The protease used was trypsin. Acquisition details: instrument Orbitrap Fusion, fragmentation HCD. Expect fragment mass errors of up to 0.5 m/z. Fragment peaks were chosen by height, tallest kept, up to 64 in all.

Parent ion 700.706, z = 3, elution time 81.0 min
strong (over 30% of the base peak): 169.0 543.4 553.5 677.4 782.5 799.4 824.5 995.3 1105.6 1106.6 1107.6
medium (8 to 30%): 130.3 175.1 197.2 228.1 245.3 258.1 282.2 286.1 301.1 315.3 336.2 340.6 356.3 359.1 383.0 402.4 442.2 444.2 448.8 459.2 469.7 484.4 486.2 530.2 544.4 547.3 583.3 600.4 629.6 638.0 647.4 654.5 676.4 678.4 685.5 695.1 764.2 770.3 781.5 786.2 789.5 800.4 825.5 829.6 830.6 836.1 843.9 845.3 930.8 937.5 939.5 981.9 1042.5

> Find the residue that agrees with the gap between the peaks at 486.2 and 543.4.
Measured gap 57.2 versus residue mass 57.0: a match to glycine (G).

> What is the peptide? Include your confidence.
AQTNAGGAQPVPALFFAGVQR
Est. probability: 0.99

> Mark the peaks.
175.1 y1, 402.4 y3, 459.2 y4, 530.2 y5, 677.4 y6, 824.5 y7, 937.5 y8, 1105.6 y10, 553.5 y10 2+, 843.9 y17 2+, 301.1 b3, 486.2 b5, 543.4 b6, 600.4 b7, 799.4 b9, 448.8 b10 2+, 995.3 b11, 786.2 b16 2+, 286.1 y2-NH3, 442.2 y4-NH3, 583.3 b7-NH3, 678.4 y6 isotope, 800.4 b9 isotope, 825.5 y7 isotope, 1106.6 y10 isotope